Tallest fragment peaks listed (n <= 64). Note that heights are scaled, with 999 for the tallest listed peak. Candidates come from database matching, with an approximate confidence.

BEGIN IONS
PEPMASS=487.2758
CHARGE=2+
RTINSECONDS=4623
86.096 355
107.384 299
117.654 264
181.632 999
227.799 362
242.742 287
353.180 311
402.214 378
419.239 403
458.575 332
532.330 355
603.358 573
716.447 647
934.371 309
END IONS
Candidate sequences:
1. EQLALPFR: 0.99
Mods: none
Mass error: -2.3 ppm
Matched intensity: 51%
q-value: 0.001
Measured neutral mass: 972.537 Da
Residues the ladder does not order: E1-Q2, P6-R8
Matched peaks: 86.10 imm. L/I, 353.18 b3-H2O, 402.21 y3-NH3, 419.24 y3, 532.33 y4, 603.36 y5, 716.45 y6

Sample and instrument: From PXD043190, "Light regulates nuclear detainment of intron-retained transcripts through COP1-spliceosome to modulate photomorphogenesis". The material is from Arabidopsis thaliana. Recorded for this sample: genotype: DCS2 overexpression (YFP tag); treatment: immunoprecipitation bait DCS2 (YFP tag). Proteolytic enzyme: trypsin. Data were collected with HCD fragmentation on Orbitrap Fusion.